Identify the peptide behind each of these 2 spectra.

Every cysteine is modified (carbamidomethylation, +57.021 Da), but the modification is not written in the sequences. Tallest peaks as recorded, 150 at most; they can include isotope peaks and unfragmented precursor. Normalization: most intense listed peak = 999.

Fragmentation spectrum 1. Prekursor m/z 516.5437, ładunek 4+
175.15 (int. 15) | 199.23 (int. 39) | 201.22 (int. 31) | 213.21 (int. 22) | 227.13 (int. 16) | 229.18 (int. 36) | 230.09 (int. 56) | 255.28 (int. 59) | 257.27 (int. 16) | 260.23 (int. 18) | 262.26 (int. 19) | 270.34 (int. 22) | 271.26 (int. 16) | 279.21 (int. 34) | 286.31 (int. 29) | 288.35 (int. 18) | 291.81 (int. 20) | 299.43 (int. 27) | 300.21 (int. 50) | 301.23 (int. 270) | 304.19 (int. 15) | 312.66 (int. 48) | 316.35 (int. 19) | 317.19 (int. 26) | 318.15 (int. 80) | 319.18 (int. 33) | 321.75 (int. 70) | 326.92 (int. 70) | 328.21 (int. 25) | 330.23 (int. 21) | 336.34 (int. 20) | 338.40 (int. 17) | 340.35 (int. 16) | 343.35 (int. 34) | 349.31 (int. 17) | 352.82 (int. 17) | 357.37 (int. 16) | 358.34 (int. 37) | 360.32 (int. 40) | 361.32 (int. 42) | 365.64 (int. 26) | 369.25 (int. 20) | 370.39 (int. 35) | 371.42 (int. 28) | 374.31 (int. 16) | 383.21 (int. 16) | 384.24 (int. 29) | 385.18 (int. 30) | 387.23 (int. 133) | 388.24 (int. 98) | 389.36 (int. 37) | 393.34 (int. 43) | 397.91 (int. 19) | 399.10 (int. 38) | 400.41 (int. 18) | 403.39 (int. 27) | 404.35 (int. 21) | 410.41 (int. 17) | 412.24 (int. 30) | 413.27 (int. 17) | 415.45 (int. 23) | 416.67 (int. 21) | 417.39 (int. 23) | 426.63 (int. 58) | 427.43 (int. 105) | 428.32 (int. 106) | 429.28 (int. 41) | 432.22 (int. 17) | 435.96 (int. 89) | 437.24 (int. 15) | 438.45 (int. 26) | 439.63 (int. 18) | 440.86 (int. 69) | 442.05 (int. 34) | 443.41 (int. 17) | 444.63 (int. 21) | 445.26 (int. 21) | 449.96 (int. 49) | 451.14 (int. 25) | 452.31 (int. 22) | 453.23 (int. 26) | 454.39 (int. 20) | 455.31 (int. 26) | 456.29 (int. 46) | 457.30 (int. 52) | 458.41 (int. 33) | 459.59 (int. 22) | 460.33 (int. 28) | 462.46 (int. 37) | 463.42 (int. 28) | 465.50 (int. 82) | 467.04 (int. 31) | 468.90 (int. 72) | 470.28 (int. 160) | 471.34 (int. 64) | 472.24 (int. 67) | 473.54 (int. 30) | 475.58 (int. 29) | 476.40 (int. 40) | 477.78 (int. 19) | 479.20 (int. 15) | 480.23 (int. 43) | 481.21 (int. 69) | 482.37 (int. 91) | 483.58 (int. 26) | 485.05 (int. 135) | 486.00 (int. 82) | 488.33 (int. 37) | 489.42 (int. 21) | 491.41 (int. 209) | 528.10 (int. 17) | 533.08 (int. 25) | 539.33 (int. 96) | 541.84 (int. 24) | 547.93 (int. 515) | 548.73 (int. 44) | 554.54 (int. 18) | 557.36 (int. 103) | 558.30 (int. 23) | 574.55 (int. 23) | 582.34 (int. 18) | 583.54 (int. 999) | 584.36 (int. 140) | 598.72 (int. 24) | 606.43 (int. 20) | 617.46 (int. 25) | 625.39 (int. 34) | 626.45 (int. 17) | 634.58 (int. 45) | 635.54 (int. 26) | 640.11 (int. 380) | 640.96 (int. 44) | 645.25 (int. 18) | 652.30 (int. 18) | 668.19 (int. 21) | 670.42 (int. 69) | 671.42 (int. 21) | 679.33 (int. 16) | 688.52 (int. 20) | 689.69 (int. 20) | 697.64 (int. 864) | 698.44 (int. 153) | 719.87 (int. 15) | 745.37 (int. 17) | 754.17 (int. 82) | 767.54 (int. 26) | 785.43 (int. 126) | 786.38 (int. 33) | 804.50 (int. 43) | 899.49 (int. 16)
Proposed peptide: ERGITIDIALWK(+42.05)FETTK
Estimated confidence: 0.85
Theoretical neutral mass: 2062.1463 Da
Bonds covered: 8 of 16
Residues the ladder does not order: E1-I4, W11-K12, F13-K17
Annotated peaks:
y9++	583.54
y11++	697.64
y8++	547.93
y10++	640.11
y7++	491.41
b9++	485.05
b7	785.43
a4	428.32
b5	557.36
y12++	754.17
y11+++	465.50
b6	670.42
b4	456.29
y5	625.39
b7 isotope	786.38
b5 isotope	558.30
b6 isotope	671.42
y5 isotope	626.45

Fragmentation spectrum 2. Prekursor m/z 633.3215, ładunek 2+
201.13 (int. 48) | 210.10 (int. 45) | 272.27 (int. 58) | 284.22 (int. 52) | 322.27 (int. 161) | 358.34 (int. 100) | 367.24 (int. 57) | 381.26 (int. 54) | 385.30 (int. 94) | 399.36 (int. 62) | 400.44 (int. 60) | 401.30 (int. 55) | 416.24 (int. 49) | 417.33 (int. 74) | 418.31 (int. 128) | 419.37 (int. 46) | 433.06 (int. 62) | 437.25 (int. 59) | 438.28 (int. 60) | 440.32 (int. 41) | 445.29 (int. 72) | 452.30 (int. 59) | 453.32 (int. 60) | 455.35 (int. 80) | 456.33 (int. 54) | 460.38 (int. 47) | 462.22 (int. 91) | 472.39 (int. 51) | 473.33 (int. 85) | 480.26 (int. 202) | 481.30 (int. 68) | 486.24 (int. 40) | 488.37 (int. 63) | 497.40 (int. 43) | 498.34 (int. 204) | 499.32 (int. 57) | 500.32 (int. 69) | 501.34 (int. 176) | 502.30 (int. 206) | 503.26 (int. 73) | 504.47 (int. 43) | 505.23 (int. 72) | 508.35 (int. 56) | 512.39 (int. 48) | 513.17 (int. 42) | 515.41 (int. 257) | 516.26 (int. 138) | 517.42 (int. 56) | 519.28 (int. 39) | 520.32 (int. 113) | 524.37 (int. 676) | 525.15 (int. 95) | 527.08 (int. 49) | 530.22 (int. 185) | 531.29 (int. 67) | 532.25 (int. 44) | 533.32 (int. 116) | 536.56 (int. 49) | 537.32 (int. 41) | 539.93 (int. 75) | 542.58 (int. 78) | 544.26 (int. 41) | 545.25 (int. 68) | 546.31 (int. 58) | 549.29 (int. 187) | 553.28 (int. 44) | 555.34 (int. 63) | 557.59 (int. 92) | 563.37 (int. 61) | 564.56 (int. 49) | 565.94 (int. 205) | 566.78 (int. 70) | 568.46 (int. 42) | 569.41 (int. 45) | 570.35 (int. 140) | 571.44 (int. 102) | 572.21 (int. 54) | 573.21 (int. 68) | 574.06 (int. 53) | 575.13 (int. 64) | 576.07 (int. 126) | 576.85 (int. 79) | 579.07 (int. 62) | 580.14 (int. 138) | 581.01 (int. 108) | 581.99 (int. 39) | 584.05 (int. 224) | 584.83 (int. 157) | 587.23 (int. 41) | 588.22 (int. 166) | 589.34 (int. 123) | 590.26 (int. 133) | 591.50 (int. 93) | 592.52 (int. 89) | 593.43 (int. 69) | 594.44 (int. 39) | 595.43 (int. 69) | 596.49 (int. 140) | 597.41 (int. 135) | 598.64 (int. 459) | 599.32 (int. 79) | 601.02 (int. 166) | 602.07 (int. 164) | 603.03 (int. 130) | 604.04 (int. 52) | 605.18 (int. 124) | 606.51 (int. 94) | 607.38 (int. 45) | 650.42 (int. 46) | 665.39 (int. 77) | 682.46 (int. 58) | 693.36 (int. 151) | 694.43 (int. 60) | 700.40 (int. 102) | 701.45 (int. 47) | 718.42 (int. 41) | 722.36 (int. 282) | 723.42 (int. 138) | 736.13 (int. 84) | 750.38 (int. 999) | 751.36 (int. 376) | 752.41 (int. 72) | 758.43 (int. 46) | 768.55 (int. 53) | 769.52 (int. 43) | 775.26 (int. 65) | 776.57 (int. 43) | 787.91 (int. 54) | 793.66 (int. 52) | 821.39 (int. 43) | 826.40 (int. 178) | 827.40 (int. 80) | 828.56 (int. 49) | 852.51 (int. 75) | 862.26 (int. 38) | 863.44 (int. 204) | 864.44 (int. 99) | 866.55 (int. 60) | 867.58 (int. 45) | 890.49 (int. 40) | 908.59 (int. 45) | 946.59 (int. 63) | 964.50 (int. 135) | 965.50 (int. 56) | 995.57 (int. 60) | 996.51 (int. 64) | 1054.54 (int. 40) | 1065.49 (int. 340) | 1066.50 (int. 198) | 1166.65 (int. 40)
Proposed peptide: VTTTIGYGS(+27.99)PNK
Estimated confidence: 0.90
Theoretical neutral mass: 1264.6299 Da
Bonds covered: 9 of 11
Residues the ladder does not order: P10-K12
Annotated peaks:
y7	750.38
y10-H2O++	524.37
y7 isotope	751.36
y10	1065.49
y11++	584.05
b5-H2O	498.34
y8	863.44
y10 isotope	1066.50
y5	530.22
y6	693.36
y9	964.50
y10++	533.32
y3	358.34
y8 isotope	864.44
b4-H2O	385.30
y4	473.33
y5 isotope	531.29
b6-H2O	555.34
a5	488.37
y6 isotope	694.43
b5-H2O isotope	499.32
y9 isotope	965.50
b3-H2O	284.22
b2	201.13
b7-H2O	718.42
b9-H2O	890.49
y11	1166.65

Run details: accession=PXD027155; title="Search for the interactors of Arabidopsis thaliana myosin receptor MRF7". Organism: Arabidopsis thaliana. Sample conditions: strain: Col-0; material: whole seedlings; genotype: overexpression of GFP-ΔMRF7 (lacking DUF593); treatment: GFP-Trap pull-down; time: 2 weeks; medium: half-strength MS agar; extract: GFP-Trap co-immunoprecipitate, in-gel trypsin digest. Peptides were generated by digestion with trypsin. The measurements used LTQ Orbitrap Velos as the mass spectrometer and CID for fragmentation. Low-resolution MS/MS; allow 0.5 m/z on fragment masses.